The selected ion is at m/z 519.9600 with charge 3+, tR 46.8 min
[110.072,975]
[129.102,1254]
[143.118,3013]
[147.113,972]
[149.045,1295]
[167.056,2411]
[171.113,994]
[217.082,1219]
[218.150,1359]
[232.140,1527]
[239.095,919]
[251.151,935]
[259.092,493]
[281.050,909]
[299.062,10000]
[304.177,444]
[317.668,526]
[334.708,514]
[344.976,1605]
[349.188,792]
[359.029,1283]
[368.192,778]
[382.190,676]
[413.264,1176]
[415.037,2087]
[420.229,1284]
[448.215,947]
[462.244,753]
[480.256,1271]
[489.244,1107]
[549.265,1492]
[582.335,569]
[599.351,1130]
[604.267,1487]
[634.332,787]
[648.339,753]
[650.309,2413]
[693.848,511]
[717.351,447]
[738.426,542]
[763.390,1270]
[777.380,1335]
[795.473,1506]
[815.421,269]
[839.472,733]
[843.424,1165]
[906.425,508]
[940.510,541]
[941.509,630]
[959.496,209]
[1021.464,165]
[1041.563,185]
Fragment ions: y_2 +GR at 232.14, y_4 +TD at 448.22, y_5 +T at 549.27, y_6 +T at 650.31, y_7 +L at 763.39, y_9++ +PV at 480.26, b_6 at 599.35, b_8 +PV at 795.47, y_9-H2O at 941.51, y_10-NH3 at 1041.56
Best candidate: TVNKGVPVLTTTDGR
Certainty: 90%
Other possibilities: n/a
Mods: none
Molecular formula: C66H116N20O23
Calculated monoisotopic mass: 1556.8522 Da
Error: +3.8 ppm
Explained intensity: 20%
Bonds covered: 6 of 14
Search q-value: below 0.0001
Protein: Small ribosomal subunit protein eS4 (rps-4, Q9N3X2)
Position in protein: 130-144
Neutral mass: 1556.858 Da
Stretches of unproven order: T1-V6, P7-V8, T12-D13, G14-R15
Apparently also in the isolation window: HLASAATEEEVAMAK, charge 3, m/z 519.92; its peaks: y_1 at 147.11, y_2 at 218.15, b_2 at 251.15, y_3 at 349.19, y_4 at 420.23, y_6 at 648.34, y_7 at 777.38, y_8 at 906.43

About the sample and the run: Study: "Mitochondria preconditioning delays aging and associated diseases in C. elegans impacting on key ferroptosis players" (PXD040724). This sample is of Caenorhabditis elegans origin. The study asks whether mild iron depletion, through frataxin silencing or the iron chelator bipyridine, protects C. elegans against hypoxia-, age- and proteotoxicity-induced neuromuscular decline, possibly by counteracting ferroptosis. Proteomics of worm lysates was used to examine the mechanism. Peptides were produced with trypsin as the protease. Analysis was carried out on Q Exactive.